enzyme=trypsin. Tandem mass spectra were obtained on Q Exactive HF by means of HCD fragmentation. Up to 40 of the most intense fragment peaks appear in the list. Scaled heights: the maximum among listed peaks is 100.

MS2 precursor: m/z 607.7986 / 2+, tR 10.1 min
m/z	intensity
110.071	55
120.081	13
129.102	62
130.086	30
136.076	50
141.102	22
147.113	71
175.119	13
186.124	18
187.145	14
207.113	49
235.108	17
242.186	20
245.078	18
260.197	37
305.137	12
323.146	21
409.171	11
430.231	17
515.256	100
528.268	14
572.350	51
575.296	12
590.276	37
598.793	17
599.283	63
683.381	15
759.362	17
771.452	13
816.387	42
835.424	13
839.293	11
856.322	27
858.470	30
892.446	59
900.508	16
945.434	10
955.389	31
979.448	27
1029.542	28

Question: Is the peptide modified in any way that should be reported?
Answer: Negative.

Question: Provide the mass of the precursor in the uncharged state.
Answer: 1213.583 Da = 2 × (m/z − 1.00728).

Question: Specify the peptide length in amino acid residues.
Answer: Residue count: 11.

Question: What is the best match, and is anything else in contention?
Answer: ANHGMDTEVLK 99%

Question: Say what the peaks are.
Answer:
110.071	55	H immonium
120.081	13	?
129.102	62	y1-H2O
130.086	30	y1-NH3
136.076	50	?
141.102	22	?
147.113	71	y1
175.119	13	?
186.124	18	?
187.145	14	?
207.113	49	?
235.108	17	?
242.186	20	y2-H2O
245.078	18	?
260.197	37	y2
305.137	12	b3-H2O
323.146	21	b3
409.171	11	?
430.231	17	?
515.256	100	y9 2+
528.268	14	?
572.350	51	?
575.296	12	?
590.276	37	?
598.793	17	p-H2O 2+
599.283	63	p-NH3 2+
683.381	15	?
759.362	17	?
771.452	13	?
816.387	42	?
835.424	13	y7
839.293	11	b8-NH3
856.322	27	b8
858.470	30	?
892.446	59	y8
900.508	16	?
945.434	10	?
955.389	31	b9
979.448	27	?
1029.542	28	?